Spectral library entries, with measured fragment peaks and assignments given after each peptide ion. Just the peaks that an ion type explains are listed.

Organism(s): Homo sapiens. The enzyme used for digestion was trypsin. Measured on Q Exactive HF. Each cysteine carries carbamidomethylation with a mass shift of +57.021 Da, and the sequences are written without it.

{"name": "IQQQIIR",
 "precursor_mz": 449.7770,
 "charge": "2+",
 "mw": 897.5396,
 "Mz": [101.072,158.092,175.119,225.123,242.150,288.204,370.209,401.287,529.344,640.380,657.403,768.436,785.463],
 "rel": [5,6,46,17,18,22,5,10,20,9,100,24,23],
 "annotation": ["imm Q","y1-17","y1","b2-17","b2","y2","b3","y3","y4","y5-17","y5","y6-17","y6"]}
Estimated confidence: very strong, 99%

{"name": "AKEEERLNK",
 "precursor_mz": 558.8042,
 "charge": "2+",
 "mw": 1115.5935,
 "Mz": [102.056,129.102,130.086,147.113,183.113,200.140,261.156,311.172,329.181,450.732,459.237,514.777,523.286,549.794,550.291,659.387,743.359,788.426,856.438,899.461,900.447,917.469,942.505,970.488],
 "rel": [1,100,4,6,5,14,2,4,5,1,4,6,14,4,8,9,2,14,1,9,11,42,1,4],
 "annotation": ["imm E","y1-18","y1-17","y1","b2-17","b2","y2","b3-18","b3","y7-17^2","y7^2","y8-17^2","y8^2","parent-18^2","parent-17^2","y5","b6","y6","b7","y7-18","y7-17","y7","a8","b8"]}
Estimated confidence: very strong, 99%